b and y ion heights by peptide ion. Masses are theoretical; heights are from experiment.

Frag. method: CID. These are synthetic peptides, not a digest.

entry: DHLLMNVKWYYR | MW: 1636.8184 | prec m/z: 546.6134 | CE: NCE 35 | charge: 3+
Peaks
- 175.119	1 (y1)
- 251.126	1 (y3^2+)
- 253.093	19 (b2)
- 305.655	1 (b5^2+)
- 338.182	2 (y2)
- 344.166	3 (y4^2+)
- 366.177	9 (b3)
- 408.214	5 (y5^2+)
- 412.210	1 (b7^2+)
- 457.748	1 (y6^2+)
- 476.258	1 (b8^2+)
- 479.261	4 (b4)
- 501.246	11 (y3)
- 514.769	4 (y7^2+)
- 569.297	2 (b9^2+)
- 580.289	11 (y8^2+)
- 610.302	2 (b5)
- 636.832	24 (y9^2+)
- 650.829	1 (b10^2+)
- 687.325	34 (y4)
- 693.374	100 (y10^2+)
- 724.345	6 (b6)
- 732.361	1 (b11^2+)
- 815.420	7 (y5)
- 823.413	12 (b7)
- 914.488	1 (y6)
- 951.508	2 (b8)
- 1028.531	1 (y7)
- 1137.587	1 (b9)
- 1159.572	1 (y8)

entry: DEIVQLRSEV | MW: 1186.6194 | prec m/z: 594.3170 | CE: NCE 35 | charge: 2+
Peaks
- 245.077	1 (b2)
- 247.129	1 (y2)
- 302.177	1 (y5^2+)
- 334.161	1 (y3)
- 358.161	15 (b3)
- 366.206	1 (y6^2+)
- 415.740	1 (y7^2+)
- 457.229	1 (b4)
- 471.256	16 (b8^2+)
- 472.282	3 (y8^2+)
- 490.262	1 (y4)
- 535.777	100 (b9^2+)
- 585.288	11 (b5)
- 603.346	1 (y5)
- 698.372	1 (b6)
- 731.405	1 (y6)
- 830.473	16 (y7)
- 854.473	1 (b7)
- 941.505	1 (b8)
- 943.557	1 (y8)
- 1070.548	10 (b9)
- 1072.600	1 (y9)

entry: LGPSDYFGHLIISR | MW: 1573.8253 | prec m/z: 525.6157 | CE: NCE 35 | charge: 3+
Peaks
- 171.113	4 (b2)
- 175.119	1 (y1)
- 188.121	1 (y3^2+)
- 262.151	1 (y2)
- 268.166	1 (b3)
- 301.205	1 (y5^2+)
- 355.198	1 (b4)
- 369.735	1 (y6^2+)
- 375.235	6 (y3)
- 398.245	4 (y7^2+)
- 471.780	7 (y8^2+)
- 488.319	47 (y4)
- 544.264	4 (b10^2+)
- 553.311	21 (y9^2+)
- 600.806	2 (b11^2+)
- 601.403	6 (y5)
- 610.825	17 (y10^2+)
- 633.288	1 (b6)
- 654.341	19 (y11^2+)
- 700.864	1 (b13^2+)
- 702.867	95 (y12^2+)
- 731.378	100 (y13^2+)
- 738.462	1 (y6)
- 780.356	1 (b7)
- 795.484	1 (y7)
- 837.378	1 (b8)
- 942.552	1 (y8)
- 974.437	1 (b9)
- 1087.521	1 (b10)
- 1105.615	1 (y9)
- 1220.642	1 (y10)
- 1307.674	1 (y11)

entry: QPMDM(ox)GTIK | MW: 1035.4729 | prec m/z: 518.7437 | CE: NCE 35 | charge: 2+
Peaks
- 147.113	6 (y1)
- 226.119	5 (b2)
- 260.197	42 (y2)
- 357.159	9 (b3)
- 361.245	20 (y3)
- 406.188	97 (y7^2+)
- 418.266	86 (y4)
- 454.714	11 (y8^2+)
- 472.186	4 (b4)
- 565.301	50 (y5)
- 619.221	2 (b5)
- 676.243	3 (b6)
- 680.328	100 (y6)
- 777.291	4 (b7)
- 811.369	45 (y7)
- 890.375	11 (b8)
- 908.422	4 (y8)

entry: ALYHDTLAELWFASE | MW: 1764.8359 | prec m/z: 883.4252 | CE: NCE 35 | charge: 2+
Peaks
- 306.130	4 (y3)
- 348.192	1 (b3)
- 443.227	2 (b8^2+)
- 453.198	15 (y4)
- 485.251	3 (b4)
- 564.290	4 (b10^2+)
- 600.278	5 (b5)
- 639.277	20 (y5)
- 657.330	14 (b11^2+)
- 701.325	10 (b6)
- 709.833	13 (y12^2+)
- 730.864	21 (b12^2+)
- 752.361	48 (y6)
- 766.383	43 (b13^2+)
- 791.365	12 (y13^2+)
- 809.899	100 (b14^2+)
- 814.409	20 (b7)
- 847.907	19 (y14^2+)
- 885.446	1 (b8)
- 952.441	13 (y8)
- 1014.489	35 (b9)
- 1065.525	6 (y9)
- 1127.573	46 (b10)
- 1166.573	3 (y10)
- 1281.600	1 (y11)
- 1313.652	39 (b11)
- 1418.659	3 (y12)
- 1460.721	12 (b12)
- 1531.758	8 (b13)
- 1581.722	1 (y13)
- 1618.790	2 (b14)
- 1694.806	1 (y14)

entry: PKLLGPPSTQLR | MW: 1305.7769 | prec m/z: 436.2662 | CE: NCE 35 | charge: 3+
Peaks
- 175.119	2 (y1)
- 208.634	1 (y3^2+)
- 226.155	9 (b2)
- 255.176	1 (b5^2+)
- 259.158	3 (y4^2+)
- 288.203	7 (y2)
- 302.674	1 (y5^2+)
- 303.702	46 (b6^2+)
- 339.239	9 (b3)
- 351.201	14 (y6^2+)
- 352.229	13 (b7^2+)
- 395.745	14 (b8^2+)
- 399.727	48 (y7^2+)
- 416.262	13 (y3)
- 428.238	23 (y8^2+)
- 446.269	1 (b9^2+)
- 452.323	18 (b4)
- 484.780	3 (y9^2+)
- 509.345	21 (b5)
- 510.298	11 (b10^2+)
- 517.309	20 (y4)
- 541.322	8 (y10^2+)
- 566.840	2 (b11^2+)
- 604.341	34 (y5)
- 605.369	23 (y11^2+)
- 606.397	12 (b6)
- 701.394	100 (y6)
- 703.450	4 (b7)
- 790.482	2 (b8)
- 798.447	1 (y7)
- 855.468	1 (y8)
- 891.530	1 (b9)